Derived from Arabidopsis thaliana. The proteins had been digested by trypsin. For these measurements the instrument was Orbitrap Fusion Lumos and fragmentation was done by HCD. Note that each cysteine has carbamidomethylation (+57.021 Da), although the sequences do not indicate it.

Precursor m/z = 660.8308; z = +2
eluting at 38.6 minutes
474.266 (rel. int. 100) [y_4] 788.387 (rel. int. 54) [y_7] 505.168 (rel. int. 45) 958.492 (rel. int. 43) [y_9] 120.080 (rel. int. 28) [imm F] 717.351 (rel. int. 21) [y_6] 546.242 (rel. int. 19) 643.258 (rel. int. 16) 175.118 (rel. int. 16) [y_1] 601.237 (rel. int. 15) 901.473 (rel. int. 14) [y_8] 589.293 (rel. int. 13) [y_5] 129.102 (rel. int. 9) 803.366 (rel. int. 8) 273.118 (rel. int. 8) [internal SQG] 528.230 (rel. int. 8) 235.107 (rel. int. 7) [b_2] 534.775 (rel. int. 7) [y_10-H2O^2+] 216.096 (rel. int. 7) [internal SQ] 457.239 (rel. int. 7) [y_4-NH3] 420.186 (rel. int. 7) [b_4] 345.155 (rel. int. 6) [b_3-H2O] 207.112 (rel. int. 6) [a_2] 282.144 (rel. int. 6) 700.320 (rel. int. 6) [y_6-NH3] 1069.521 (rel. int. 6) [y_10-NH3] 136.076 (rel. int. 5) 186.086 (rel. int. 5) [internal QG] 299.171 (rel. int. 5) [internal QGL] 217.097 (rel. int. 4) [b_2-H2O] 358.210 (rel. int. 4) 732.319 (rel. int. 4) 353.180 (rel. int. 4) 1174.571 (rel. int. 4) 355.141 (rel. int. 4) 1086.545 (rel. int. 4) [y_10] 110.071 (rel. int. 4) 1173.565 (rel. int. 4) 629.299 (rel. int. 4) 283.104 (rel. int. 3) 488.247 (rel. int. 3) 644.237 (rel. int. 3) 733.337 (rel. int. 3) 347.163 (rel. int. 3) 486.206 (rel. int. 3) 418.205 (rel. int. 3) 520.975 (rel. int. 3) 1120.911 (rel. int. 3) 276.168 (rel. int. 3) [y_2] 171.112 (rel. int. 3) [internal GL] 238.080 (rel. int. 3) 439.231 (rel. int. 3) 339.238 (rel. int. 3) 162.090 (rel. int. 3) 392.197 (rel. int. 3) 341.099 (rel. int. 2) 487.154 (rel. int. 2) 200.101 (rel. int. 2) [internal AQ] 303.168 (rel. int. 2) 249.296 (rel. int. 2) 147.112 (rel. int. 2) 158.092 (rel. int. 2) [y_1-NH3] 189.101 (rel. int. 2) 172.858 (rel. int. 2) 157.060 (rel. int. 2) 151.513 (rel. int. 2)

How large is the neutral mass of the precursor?
1319.647 Da; that is (m/z − 1.00728) times 2.

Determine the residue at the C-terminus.
Arginine [R].

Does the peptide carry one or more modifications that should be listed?
No modifications to list.

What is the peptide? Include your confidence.
FSQGLAQDPTTR 99%

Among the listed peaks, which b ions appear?
b2 and b4.

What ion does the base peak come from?
Assignment for m/z 474.266: y_4, i.e. the last 4 residues (PTTR), charge 1+.

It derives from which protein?
Photosystem I P700 chlorophyll a apoprotein A2 (psaB, P56767), residues 8 to 19 (other genes whose proteins hold it: 1).

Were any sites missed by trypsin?
Zero missed sites.